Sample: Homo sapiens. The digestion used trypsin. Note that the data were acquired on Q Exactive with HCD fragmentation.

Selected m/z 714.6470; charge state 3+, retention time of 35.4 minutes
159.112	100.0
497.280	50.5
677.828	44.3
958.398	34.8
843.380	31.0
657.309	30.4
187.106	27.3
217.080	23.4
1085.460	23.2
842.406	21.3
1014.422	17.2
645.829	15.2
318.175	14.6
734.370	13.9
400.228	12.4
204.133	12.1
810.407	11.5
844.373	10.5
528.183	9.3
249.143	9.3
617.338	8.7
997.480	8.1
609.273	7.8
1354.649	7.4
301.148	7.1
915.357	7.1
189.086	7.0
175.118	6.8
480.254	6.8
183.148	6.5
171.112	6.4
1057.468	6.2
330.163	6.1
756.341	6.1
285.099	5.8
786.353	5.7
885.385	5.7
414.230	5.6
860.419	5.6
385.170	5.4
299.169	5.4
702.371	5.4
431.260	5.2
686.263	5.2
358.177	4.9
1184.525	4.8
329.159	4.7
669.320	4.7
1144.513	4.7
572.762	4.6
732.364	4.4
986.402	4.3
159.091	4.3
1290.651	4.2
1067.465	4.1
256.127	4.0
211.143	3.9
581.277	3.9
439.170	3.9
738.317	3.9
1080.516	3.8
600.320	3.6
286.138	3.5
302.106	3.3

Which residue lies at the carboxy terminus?
It is arginine (R).

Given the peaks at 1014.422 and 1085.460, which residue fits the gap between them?
A residue mass of 71.037, that of alanine (A), matches the observed gap of 71.038.

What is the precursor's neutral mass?
The neutral mass is 2140.919 Da, from (m/z − 1.00728) × 3.

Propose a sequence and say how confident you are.
AVDWHFEEAVDGEC(+57.02)PPQR
Certainty: almost certain

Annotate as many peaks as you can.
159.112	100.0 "?"
497.280	50.5 "y4"
677.828	44.3 "?"
958.398	34.8 "y8"
843.380	31.0 "y7"
657.309	30.4 "y5"
187.106	27.3 "?"
217.080	23.4 "?"
1085.460	23.2 "b9"
842.406	21.3 "?"
1014.422	17.2 "b8"
645.829	15.2 "?"
318.175	14.6 "?"
734.370	13.9 "?"
400.228	12.4 "y3"
204.133	12.1 "?"
810.407	11.5 "?"
844.373	10.5 "?"
528.183	9.3 "?"
249.143	9.3 "y4 2+"
617.338	8.7 "?"
997.480	8.1 "?"
609.273	7.8 "b5"
1354.649	7.4 "?"
301.148	7.1 "?"
915.357	7.1 "?"
189.086	7.0 "?"
175.118	6.8 "y1"
480.254	6.8 "y4-NH3"
183.148	6.5 "?"
171.112	6.4 "b2"
1057.468	6.2 "y9"
330.163	6.1 "?"
756.341	6.1 "b6"
285.099	5.8 "?"
786.353	5.7 "y6"
885.385	5.7 "b7"
414.230	5.6 "?"
860.419	5.6 "?"
385.170	5.4 "y6-NH3 2+"
299.169	5.4 "?"
702.371	5.4 "?"
431.260	5.2 "?"
686.263	5.2 "?"
358.177	4.9 "?"
1184.525	4.8 "b10"
329.159	4.7 "y5 2+"
669.320	4.7 "?"
1144.513	4.7 "?"
572.762	4.6 "?"
732.364	4.4 "?"
986.402	4.3 "y16 2+"
159.091	4.3 "W immonium"
1290.651	4.2 "?"
1067.465	4.1 "?"
256.127	4.0 "?"
211.143	3.9 "?"
581.277	3.9 "a5"
439.170	3.9 "int. DWH"
738.317	3.9 "?"
1080.516	3.8 "?"
600.320	3.6 "?"
286.138	3.5 "b3"
302.106	3.3 "?"

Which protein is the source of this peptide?
Multifunctional protein CAD (CAD, P27708), residues 1361 to 1378.

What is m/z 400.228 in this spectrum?
The ion y3 accounts for m/z 400.228: the last 3 residues (PQR), charge 1+.

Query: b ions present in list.
b2, b3, b5, b6, b7, b8, b9 and b10.

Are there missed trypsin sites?
Zero.